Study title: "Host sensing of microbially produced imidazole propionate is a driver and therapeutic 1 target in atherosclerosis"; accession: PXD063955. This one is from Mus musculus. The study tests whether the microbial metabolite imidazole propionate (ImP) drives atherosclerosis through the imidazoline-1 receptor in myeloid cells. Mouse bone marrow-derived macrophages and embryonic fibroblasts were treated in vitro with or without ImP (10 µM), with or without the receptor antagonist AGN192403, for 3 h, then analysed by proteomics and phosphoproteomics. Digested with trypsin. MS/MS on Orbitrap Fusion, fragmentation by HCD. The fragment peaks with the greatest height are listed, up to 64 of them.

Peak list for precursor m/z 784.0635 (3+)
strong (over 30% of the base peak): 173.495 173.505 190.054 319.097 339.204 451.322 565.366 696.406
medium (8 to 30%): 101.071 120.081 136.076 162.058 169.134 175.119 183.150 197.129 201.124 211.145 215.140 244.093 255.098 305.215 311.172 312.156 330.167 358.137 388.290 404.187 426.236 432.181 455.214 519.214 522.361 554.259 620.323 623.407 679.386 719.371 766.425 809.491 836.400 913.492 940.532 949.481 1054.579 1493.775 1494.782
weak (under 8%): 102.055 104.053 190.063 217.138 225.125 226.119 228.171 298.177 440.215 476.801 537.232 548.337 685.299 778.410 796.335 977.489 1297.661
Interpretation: [Acetyl]-M[Oxidation]ELSPLQPVNENMLMNK[TMTpro]
Assignment confidence: 99%
Other candidates: n/a
PTMs: acetylation on the N-terminus, oxidation on M1 and a TMTpro tag on K17; Calculated mass: 2349.1703 Da; Precursor error: -0.7 ppm; Matched intensity: 71%; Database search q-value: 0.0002; Protein match: DNA topoisomerase 2-alpha (Top2a, Q01320); Location: 1-17; Species: Mus musculus; Observed mass: 2349.169 Da
Peak assignments:
101.071  imm Q
102.055  imm E
104.053  imm M
162.058  a1
169.134  PV-CO internal
183.150  PL-CO internal
190.054  b1
197.129  PV internal
201.124  LS internal
211.145  PL internal
226.119  QP internal
244.093  NE internal
255.098  b2-CH4SO
298.177  LSP internal
305.215  whole tag
311.172  PVN internal
312.156  ELS-H2O internal
319.097  b2
330.167  ELS internal
339.204  PLQ internal
358.137  NEN internal
404.187  a3
426.236  SPLQ internal
432.181  b3
440.215  PVNE internal
451.322  y1
455.214  b4-CH4SO
519.214  b4
548.337  y2-NH3
554.259  PVNEN internal
565.366  y2
679.386  y3-NH3
685.299  PVNENM internal
696.406  y3
809.491  y4
940.532  y5
1054.579  y6
1297.661  y8
1493.775  y10
1494.782  y10 iso1